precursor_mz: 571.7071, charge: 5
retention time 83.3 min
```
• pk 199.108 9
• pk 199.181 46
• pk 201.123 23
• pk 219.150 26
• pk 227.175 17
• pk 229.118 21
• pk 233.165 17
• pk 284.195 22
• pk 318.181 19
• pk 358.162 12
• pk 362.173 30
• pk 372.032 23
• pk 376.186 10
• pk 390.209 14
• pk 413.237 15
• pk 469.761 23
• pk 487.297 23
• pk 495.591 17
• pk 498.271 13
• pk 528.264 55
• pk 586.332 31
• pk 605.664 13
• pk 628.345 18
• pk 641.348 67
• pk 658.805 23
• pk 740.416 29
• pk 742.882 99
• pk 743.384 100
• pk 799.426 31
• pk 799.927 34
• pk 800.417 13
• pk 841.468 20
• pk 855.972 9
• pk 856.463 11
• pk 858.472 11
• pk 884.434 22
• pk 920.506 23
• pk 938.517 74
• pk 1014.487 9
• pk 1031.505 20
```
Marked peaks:
| m/z | ion |
|---|---|
| 284.195 | internal-LLG |
| 362.173 | internal-VDF |
| 376.186 | internal-DFI |
| 487.297 | y4 |
| 495.591 | y13^3 |
| 498.271 | y8^2 |
| 628.345 | y10^2 |
| 742.882 | y13^2 |
| 743.384 | y13^2 isotope |
| 799.426 | y14^2 |
| 799.927 | y14^2 isotope |
| 855.972 | y15^2 |
| 858.472 | y7 |
| 884.434 | b8 |
| 1014.487 | b9-17 |
| 1031.505 | b9 |
Best match: LALENEVDFILLGGDLFHENKPSRK (strong)
Elemental formula: C129H204N34O39
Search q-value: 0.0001
From protein: Double-strand break repair protein MRE11 (Mre11, Q61216)
Order taken from the database: L1-D8, G13-D15, L16-F17, E19-K21, P22-K25

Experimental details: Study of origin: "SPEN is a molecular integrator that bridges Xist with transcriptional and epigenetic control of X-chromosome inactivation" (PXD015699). Sample organism: Mus musculus. Recorded for this sample: material: nuclear extract; extract: GFP-trap immunoprecipitate. The protease used was trypsin. The fragmentation method was HCD, and the measurements were made on Q Exactive HF-X.